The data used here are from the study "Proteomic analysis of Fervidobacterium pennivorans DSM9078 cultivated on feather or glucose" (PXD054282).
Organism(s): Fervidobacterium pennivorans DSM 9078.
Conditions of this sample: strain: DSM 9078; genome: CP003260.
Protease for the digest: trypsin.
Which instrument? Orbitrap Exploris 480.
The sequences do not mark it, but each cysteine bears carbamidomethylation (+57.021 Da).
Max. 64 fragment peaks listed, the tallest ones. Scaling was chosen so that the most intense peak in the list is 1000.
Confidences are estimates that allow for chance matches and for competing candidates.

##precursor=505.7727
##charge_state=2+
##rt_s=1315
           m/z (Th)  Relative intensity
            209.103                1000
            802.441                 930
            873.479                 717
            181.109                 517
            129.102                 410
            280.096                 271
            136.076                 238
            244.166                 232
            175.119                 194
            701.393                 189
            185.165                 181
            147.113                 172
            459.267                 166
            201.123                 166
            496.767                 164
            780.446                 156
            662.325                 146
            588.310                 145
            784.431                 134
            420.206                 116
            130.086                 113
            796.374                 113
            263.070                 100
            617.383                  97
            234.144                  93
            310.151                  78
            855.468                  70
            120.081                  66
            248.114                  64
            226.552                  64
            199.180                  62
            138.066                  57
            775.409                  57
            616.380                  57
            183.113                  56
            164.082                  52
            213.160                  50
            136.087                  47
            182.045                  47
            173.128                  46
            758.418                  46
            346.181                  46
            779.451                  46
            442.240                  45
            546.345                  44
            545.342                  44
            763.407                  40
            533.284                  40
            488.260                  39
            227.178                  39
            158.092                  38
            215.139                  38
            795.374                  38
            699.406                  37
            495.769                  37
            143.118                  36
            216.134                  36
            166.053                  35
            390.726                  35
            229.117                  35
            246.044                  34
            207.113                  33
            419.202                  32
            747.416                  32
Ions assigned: [(158.092, "y1-NH3"), (175.119, "y1"), (181.109, "a2"), (209.103, "b2"), (215.139, "internal TI"), (310.151, "b3"), (346.181, "y3"), (442.240, "y4-NH3"), (459.267, "y4"), (496.767, "prec-H2O^2"), (588.310, "y5"), (701.393, "y6"), (784.431, "y7-H2O"), (802.441, "y7"), (855.468, "y8-H2O"), (873.479, "y8")]
Putative peptide: HATIELGNR, probability 0.99
Modifications: none
Molecular formula: C42H71N15O14
Calculated mass: 1009.5305 Da
Protein match: Peroxiredoxin (Ferpe_0299, H9UA97)
Protein's organism: Fervidobacterium pennivorans
Observed mass: 1009.531 Da
Order taken from the database: G7-N8